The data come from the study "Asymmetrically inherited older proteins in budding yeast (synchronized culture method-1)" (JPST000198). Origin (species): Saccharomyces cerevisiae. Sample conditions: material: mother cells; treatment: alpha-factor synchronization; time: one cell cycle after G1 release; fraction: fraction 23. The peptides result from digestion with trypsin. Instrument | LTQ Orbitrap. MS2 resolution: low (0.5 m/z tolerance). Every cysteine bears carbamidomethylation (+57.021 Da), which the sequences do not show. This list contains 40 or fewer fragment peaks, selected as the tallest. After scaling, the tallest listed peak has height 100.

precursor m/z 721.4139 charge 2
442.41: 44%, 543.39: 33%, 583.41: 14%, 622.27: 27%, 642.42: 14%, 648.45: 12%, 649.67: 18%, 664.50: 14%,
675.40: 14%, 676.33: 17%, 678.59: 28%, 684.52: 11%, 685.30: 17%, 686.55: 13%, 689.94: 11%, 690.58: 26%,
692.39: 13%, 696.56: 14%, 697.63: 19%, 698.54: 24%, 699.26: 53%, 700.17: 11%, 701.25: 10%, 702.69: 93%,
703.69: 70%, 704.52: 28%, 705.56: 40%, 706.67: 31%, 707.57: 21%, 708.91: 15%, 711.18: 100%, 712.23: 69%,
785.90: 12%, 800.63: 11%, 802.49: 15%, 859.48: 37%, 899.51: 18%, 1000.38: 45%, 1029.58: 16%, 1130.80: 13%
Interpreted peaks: y4 = 442.41, y5 +T = 543.39, y6 +V = 642.42, y7 +C = 802.49, y8 +G = 859.48, y10 +GL = 1029.58, b6 = 583.41, b9 +GCV = 899.51
Likeliest peptide: VVITGLGCVTPLGR
Confidence: high
Matched intensity: 17% | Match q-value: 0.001 | Residues the ladder does not order: V1-T4, G5-L6, P11-R14